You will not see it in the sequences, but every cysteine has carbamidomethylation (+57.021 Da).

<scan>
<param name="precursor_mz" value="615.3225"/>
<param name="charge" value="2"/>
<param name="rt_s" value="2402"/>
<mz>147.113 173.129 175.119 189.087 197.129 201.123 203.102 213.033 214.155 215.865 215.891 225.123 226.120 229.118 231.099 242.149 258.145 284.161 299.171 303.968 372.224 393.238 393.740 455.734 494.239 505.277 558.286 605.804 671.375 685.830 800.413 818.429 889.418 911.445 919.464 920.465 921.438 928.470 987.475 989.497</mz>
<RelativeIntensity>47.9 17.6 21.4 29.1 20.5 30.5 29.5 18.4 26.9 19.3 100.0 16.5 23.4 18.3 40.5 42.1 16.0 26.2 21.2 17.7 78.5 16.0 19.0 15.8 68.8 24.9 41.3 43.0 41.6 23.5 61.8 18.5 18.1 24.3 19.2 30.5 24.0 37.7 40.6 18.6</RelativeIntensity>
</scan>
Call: TSLQELGEPQK (confidence 0.99)
PTMs: none; Chemical formula: C52H88N14O20; Monoisotopic mass: 1228.6299 Da; Explained intensity: 34%; Bonds covered: 7 of 10; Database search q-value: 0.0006; Protein: Microtubule associated protein 1A (MAP1A, A0A3Q1M9Z4); Position in protein: 1355-1365; Observed mass: 1228.630 Da; Residues the ladder does not order: T1-S2, G7-E8, P9-Q10
Fragment assignments: 147.113 y_1, 189.087 b_2, 258.145 y_2-17, 284.161 b_3-18, 372.224 y_3, 455.734 y_8-18(2+), 558.286 y_5, 671.375 y_6, 800.413 y_7, 911.445 y_8-17, 928.470 y_8

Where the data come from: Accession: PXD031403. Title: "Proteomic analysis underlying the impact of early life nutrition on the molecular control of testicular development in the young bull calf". Sample species: Bos taurus. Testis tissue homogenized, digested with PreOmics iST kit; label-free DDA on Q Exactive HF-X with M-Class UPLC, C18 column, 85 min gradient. Sample conditions: material: testes parenchyma. Enzyme: trypsin. Which fragmentation method? HCD.